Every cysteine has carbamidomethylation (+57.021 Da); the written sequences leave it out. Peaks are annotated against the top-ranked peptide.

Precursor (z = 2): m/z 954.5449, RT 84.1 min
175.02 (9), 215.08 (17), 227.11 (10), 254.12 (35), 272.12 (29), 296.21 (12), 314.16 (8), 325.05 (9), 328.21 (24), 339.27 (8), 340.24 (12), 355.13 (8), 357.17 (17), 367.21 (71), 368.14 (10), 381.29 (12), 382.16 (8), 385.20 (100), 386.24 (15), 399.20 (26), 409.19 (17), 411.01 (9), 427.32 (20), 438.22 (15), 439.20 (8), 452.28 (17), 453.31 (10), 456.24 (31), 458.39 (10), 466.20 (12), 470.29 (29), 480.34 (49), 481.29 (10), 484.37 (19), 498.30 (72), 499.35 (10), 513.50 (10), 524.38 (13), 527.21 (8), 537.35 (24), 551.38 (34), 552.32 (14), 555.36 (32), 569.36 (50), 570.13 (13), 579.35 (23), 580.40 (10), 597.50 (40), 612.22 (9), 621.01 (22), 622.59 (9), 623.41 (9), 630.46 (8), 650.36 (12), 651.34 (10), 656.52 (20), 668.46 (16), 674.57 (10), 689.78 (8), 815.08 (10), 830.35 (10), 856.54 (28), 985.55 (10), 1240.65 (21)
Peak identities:
  175.02 y1
  254.12 b3-H2O
  272.12 b3
  357.17 a4
  367.21 b4-H2O
  368.14 b4-H2O 13C
  385.20 b4
  386.24 b4 13C
  458.39 y4
  470.29 a5
  480.34 b5-H2O
  481.29 b5-H2O 13C
  498.30 b5
  499.35 b5 13C
  569.36 a6
  579.35 b6-H2O
  580.40 b6-H2O 13C
  597.50 b6
  621.01 y12 2+
  630.46 y6
  650.36 b7-H2O
  656.52 y13 2+
  668.46 b7
  856.54 y8
  985.55 y9
  1240.65 y12
Potential peptides:
* AVTLIVAPGTEPETAALVR: 99%
Chemical formula: C85H146N22O27
Precursor error: +1.3 ppm
Neutral mass: 1907.075 Da

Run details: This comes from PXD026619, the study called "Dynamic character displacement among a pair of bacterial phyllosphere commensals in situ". Species listed for the study: Rhizobium sp. Leaf68 and Sphingomonas sp. Leaf257. The proteins were cleaved with trypsin. Spectra were recorded on Orbitrap Fusion using HCD fragmentation. Low-resolution MS/MS; allow 0.5 m/z on fragment masses.